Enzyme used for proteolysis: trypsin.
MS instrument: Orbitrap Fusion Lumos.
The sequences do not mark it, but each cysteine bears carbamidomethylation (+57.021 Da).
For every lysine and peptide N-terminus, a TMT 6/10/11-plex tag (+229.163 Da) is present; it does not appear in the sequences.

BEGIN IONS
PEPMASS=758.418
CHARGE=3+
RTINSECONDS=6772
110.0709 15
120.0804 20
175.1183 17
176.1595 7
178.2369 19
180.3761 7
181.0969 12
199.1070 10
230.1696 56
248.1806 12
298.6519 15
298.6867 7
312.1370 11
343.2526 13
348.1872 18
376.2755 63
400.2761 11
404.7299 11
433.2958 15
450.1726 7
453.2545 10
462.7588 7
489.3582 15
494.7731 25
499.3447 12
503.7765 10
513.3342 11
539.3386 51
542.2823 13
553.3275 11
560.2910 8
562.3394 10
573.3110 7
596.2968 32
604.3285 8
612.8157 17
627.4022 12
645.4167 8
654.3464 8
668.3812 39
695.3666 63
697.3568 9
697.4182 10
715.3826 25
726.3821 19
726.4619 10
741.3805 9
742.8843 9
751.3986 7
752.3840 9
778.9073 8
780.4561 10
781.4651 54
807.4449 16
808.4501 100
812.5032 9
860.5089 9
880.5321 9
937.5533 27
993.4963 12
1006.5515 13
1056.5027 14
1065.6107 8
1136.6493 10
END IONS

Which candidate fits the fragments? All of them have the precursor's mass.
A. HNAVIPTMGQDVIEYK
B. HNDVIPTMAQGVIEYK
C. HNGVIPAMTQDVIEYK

Answer: B

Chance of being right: 0.99
Identified fragments:
ion	m/z
y1	376.28
y2	539.34
y3	668.38
y4	781.47
y5	880.53
y6	937.55
y7	1065.61
y8	1136.65
b3	596.30
b3 2+	298.65
b4	695.37
b4 2+	348.19
b5	808.45
b5 2+	404.73
b6 2+	453.25
b7	1006.55
b7 2+	503.78
b11 2+	697.36
b7-H2O 2+	494.77
b8-H2O 2+	560.29
a5	780.46
internal-PT-H2O	181.10
internal-PT	199.11
Imm-H	110.07
cleaved tag	230.17